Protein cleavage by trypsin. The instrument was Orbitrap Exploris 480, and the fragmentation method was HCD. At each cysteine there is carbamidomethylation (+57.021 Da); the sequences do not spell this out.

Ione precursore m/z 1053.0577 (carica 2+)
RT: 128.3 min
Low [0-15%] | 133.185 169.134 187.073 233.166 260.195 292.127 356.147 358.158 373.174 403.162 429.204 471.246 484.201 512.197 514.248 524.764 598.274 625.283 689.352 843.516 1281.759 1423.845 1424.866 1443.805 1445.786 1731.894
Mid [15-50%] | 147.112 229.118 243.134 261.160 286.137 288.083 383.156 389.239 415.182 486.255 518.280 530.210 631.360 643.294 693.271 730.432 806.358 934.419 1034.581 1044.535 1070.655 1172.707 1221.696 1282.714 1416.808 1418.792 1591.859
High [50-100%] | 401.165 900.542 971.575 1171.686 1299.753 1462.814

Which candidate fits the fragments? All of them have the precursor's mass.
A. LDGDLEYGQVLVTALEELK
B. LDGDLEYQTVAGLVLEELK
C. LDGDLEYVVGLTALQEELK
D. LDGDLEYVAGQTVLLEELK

Answer: B

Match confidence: 99%
Marked peaks: 147.11 y1; 229.12 b2; 243.13 internal LE; 260.20 y2; 286.14 b3; 288.08 internal DGD; 292.13 internal YQ; 358.16 internal DLE; 383.16 b4-H2O; 389.24 y3; 401.17 b4; 415.18 internal GDLE; 471.25 internal VLEE; 486.26 a5; 514.25 b5; 518.28 y4; 625.28 b6-H2O; 631.36 y5; 643.29 b6; 730.43 y6; 806.36 b7; 843.52 y7; 900.54 y8; 934.42 b8; 971.58 y9; 1044.54 parent-NH3++; 1070.66 y10; 1171.69 y11; 1281.76 y12-H2O; 1282.71 y12-NH3; 1299.75 y12; 1445.79 y13-NH3; 1462.81 y13; 1591.86 y14